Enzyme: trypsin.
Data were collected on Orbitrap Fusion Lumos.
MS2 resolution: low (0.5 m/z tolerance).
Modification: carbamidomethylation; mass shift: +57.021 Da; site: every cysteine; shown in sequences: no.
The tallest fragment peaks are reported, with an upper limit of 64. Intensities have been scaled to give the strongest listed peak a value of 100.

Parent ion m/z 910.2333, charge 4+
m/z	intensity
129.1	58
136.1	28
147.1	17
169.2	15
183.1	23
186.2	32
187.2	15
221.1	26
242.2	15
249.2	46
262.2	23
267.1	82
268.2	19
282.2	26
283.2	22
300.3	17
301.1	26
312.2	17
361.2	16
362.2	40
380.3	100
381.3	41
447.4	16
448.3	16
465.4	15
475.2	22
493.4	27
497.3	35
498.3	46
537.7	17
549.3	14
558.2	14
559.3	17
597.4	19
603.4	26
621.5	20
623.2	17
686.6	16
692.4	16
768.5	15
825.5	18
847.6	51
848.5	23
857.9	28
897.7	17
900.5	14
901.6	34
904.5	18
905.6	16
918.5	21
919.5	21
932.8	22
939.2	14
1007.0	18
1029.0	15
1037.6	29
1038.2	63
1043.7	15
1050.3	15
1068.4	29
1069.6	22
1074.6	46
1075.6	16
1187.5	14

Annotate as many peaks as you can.
380.3  b3+
267.1  b2+
129.1  y1-H2O+
847.6  y7+
498.3  y4+
1074.6  y10+
362.2  b3-H2O+
1068.4  b10+
1037.6  y21++
136.1  immonium Y
493.4  b4+
603.4  b5-H2O+
262.2  y2+
848.5  y7+ isotope
475.2  b4-H2O+
1069.6  b10+ isotope
918.5  y8+
621.5  b5+
597.4  y5+
825.5  b7+
147.1  y1+
692.4  y6-H2O+ or y21+++
361.2  y3+
1075.6  y10+ isotope
768.5  b6+
900.5  y8-H2O+ or y27+++

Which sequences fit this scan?
EHLIQFGGGEPVDGKPIAVYGAGTGLGVAHLVHVDK - high, 99%

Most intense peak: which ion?
The peak at m/z 380.3 is the ion b3+, which here means the first 3 residues (EHL), charge 1+.

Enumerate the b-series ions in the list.
b2, b3, b4, b5, b6, b7 and b10.

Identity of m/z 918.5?
Ion: y8+. m/z: 918.5. Corresponds to the last 8 residues (AHLVHVDK), charge 1+.